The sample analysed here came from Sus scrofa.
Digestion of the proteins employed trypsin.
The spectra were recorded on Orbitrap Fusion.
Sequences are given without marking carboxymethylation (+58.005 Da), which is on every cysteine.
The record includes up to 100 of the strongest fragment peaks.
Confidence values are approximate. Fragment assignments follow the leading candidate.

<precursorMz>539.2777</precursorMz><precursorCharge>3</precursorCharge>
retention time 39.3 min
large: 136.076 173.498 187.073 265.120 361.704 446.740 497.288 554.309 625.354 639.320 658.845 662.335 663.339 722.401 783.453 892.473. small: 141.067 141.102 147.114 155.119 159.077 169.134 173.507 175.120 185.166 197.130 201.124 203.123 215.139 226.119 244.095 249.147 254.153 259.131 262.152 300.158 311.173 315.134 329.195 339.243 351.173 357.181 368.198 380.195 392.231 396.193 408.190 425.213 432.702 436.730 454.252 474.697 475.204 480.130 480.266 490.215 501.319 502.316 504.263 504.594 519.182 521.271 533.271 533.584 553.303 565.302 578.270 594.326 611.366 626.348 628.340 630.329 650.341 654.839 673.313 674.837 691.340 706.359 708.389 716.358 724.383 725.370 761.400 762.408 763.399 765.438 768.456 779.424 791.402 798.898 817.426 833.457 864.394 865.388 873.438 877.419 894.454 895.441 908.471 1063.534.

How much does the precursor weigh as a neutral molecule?
The calculation (m/z − 1.00728) × 3 returns 1614.811 Da.

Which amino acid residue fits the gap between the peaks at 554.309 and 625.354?
Difference 71.045, in line with alanine (A) (residue mass 71.037).

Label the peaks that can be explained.
* 175.120 = y1
* 329.195 = y3
* 497.288 = y5
* 249.147 = y5^2+
* 554.309 = y6
* 625.354 = y7
* 722.401 = y8
* 361.704 = y8^2+
* 779.424 = y9
* 892.473 = y10
* 446.740 = y10^2+
* 1063.534 = y12
* 630.329 = y14^2+
* 658.845 = y15^2+
* 187.073 = b2
* 300.158 = b3
* 357.181 = b4
* 553.303 = b6
* 706.359 = b8-H2O
* 877.419 = b10-NH3
* 159.077 = a2
* 169.134 = internal PV-CO
* 197.130 = internal PV
* 226.119 = internal GPA
* 254.153 = internal GPV
* 311.173 = internal GPVG
* 368.198 = internal PVGN
* 396.193 = internal P(+15.99)GPAG

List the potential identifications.
GELGPVGNP(+15.99)GPAGPAGPR [highly likely, 90%]

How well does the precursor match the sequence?
-0.1 ppm, based on a calculated m/z of 539.2777.

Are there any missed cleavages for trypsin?
Missed sites: 0.

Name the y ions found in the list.
y1, y3, y5, y6, y7, y8, y9, y10, y12, y14 and y15.